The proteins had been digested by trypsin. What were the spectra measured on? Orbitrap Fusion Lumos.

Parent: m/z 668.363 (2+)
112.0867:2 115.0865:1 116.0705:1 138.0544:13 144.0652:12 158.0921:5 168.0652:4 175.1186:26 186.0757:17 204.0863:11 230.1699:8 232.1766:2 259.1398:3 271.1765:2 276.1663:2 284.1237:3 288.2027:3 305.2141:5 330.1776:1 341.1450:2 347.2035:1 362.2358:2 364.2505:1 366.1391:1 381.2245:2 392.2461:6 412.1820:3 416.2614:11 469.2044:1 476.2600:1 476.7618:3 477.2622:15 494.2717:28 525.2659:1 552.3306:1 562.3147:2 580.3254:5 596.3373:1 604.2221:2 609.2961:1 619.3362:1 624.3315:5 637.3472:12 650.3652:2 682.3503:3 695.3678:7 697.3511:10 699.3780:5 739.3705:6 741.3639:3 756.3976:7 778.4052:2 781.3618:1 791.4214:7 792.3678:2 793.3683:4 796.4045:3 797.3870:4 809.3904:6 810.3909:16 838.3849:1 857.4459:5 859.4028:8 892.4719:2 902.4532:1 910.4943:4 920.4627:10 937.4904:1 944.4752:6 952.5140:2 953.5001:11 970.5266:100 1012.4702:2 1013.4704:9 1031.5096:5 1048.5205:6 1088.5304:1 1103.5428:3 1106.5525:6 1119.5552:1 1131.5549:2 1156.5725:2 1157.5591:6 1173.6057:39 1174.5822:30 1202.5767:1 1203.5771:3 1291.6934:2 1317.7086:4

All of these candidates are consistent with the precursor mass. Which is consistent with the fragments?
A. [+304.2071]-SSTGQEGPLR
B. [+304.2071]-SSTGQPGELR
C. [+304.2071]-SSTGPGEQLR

Answer: C

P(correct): 0.99
Marked peaks: 112.0867 (Imm-R-NH3); 158.0921 (y1-NH3+); 175.1186 (y1+); 271.1765 (y2-NH3+); 284.1237 (PGE internal); 288.2027 (y2+); 305.2141 (tag ion); 341.1450 (GPGE internal); 364.2505 (a1+); 392.2461 (b1+); 412.1820 (PGEQ internal); 416.2614 (y3+); 525.2659 (PGEQL internal); 552.3306 (a3+); 562.3147 (b3-H2O+); 580.3254 (b3+); 619.3362 (b4-H2O+); 637.3472 (b4+); 682.3503 (y6-NH3+); 699.3780 (y6+); 739.3705 (y7-NH3+); 756.3976 (y7+); 791.4214 (b6+); 857.4459 (y8+); 892.4719 (a7+); 902.4532 (b7-H2O+); 920.4627 (b7+); 944.4752 (y9+); 1048.5205 (b8+)